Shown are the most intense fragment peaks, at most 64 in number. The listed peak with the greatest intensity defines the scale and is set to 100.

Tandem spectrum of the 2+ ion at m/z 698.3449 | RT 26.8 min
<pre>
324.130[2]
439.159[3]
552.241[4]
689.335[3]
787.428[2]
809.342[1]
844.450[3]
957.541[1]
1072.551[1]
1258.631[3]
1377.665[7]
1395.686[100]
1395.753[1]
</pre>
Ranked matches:
* HGEDIGAEAVLER - 99%
Molecular formula: C58H94N18O22
Calculated mass: 1394.6790 Da
Mass error: -2.7 ppm
Bond coverage: 6 of 12
Source protein: 2-polyprenyl-6-methoxyphenol hydroxylase (CCNA_00106, A0A0H3C4H9)
Position in protein: 338-350
Taxon: Caulobacter vibrioides
Precursor neutral mass: 1394.675 Da
Annotated peaks:
- 1395.686: prec
- 552.241: b5
- 689.335: prec-H2O^2
- 844.450: y8
- 1258.631: y12
- 439.159: b4
- 787.428: y7
- 324.130: b3
- 809.342: b8
- 1072.551: y10
- 957.541: y9

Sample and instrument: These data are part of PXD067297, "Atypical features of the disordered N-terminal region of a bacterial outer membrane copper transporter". The origin of the sample is Caulobacter vibrioides NA1000. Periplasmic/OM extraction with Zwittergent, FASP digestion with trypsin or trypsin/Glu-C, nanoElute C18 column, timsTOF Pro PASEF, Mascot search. Sample conditions: strain: NA1000; medium: PYE. The protein sample was treated with trypsin for digestion. MS/MS acquired on timsTOF Pro.